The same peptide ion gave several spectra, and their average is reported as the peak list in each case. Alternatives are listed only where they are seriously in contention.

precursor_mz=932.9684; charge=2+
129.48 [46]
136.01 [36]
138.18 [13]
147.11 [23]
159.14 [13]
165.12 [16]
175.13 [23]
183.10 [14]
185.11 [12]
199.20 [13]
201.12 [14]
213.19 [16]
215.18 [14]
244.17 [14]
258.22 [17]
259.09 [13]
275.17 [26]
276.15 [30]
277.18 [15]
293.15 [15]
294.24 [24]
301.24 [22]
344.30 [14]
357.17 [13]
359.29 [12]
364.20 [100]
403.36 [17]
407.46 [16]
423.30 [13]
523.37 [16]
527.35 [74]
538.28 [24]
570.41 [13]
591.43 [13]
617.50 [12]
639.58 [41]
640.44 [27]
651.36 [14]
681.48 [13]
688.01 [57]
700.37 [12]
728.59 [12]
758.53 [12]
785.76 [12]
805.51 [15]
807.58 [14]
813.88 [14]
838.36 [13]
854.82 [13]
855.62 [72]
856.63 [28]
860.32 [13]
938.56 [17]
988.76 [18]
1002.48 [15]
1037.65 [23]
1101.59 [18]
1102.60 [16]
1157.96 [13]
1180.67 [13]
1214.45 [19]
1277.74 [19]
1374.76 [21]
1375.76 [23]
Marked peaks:
- y9, 855.62
- b2, 276.15
- y9 iso1, 856.63
- y2, 275.17
- b4, 538.28
- y1, 147.11
- y11, 1101.59
- y4, 403.36
- y2-NH3 or b2-H2O, 258.22
- y11 iso1, 1102.60
- y10, 1002.48
- b5, 651.36
- b3, 423.30
- y8, 758.53
Proposed peptide: M[+15.9949]QFDLIVM[+15.9949]PGGLQGAQK [secure]
PTMs: oxidation on M1 and oxidation on M8 | Calculated mass: 1863.9223 Da | Explained intensity: 24% | Cleavages seen: 11 of 16

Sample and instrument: The specimen is from Zea mays. Fragmentation: HCD. Fragment tolerance: 0.5 m/z.